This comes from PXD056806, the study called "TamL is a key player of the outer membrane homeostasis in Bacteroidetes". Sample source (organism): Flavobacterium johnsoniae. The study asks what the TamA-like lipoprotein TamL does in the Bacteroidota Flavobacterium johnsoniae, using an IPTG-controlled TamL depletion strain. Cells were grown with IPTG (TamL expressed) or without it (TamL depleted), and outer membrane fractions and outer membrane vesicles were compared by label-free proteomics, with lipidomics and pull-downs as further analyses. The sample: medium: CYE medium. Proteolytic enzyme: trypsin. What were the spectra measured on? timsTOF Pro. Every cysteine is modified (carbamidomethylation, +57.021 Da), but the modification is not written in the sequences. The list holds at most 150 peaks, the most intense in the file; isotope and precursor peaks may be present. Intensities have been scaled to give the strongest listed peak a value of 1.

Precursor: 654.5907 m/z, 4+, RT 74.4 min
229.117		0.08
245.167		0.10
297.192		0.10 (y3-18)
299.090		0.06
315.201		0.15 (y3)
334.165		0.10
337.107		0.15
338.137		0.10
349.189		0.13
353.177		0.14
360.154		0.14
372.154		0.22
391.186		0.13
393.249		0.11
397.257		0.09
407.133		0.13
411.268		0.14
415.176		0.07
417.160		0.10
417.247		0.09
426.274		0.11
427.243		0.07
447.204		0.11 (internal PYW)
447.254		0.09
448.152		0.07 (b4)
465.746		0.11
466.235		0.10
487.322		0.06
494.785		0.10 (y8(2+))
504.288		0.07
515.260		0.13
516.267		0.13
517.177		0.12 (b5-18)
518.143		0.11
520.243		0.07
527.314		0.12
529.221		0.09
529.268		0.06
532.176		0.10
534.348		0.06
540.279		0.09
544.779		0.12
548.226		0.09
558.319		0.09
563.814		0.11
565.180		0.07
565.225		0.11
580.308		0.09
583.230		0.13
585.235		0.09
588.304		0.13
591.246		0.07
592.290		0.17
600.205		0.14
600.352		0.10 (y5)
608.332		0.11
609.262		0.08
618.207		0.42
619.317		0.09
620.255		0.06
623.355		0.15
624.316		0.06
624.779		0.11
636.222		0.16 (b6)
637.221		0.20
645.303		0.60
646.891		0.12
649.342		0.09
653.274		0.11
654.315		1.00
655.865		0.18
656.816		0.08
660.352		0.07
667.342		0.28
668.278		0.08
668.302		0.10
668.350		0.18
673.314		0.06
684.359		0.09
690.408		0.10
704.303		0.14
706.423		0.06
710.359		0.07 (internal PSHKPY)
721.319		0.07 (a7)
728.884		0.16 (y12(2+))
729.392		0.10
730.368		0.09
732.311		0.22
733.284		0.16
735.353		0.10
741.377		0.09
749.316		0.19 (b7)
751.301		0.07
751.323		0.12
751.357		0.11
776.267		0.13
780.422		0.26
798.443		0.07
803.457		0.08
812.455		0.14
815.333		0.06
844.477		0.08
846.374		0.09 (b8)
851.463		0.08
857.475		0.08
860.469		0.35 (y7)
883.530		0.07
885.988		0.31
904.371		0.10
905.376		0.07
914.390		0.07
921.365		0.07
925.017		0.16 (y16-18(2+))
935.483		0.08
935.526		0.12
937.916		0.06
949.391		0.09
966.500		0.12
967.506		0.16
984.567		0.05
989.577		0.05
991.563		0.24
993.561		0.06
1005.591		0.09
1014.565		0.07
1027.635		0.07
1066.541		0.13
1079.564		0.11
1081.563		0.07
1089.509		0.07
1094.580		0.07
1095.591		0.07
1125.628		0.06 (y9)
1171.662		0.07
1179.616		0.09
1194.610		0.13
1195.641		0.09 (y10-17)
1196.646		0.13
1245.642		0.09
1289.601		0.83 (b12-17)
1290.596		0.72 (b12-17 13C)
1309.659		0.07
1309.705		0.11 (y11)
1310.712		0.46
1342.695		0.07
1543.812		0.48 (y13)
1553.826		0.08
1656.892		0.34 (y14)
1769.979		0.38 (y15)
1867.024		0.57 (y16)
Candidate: MDSNSTLPLLSFPSHKPYWVAPK
Match probability: 0.99
Molecular formula: C122H183N29O33S
Calculated mass: 2614.3254 Da
Matched intensity: 27%
Organism: Flavobacterium johnsoniae
Neutral mass: 2614.334 Da
Order not fixed by the main ion series: M1-N4, S5-T6, P13-S14, P17-Y18, W19-V20, A21-K23
Probably mixed in: IDLDALSYELR (2+), giving b2 229.117, y3 417.247, y4 580.308, y5 667.342, y6 780.422, y7 851.463, y10 1194.610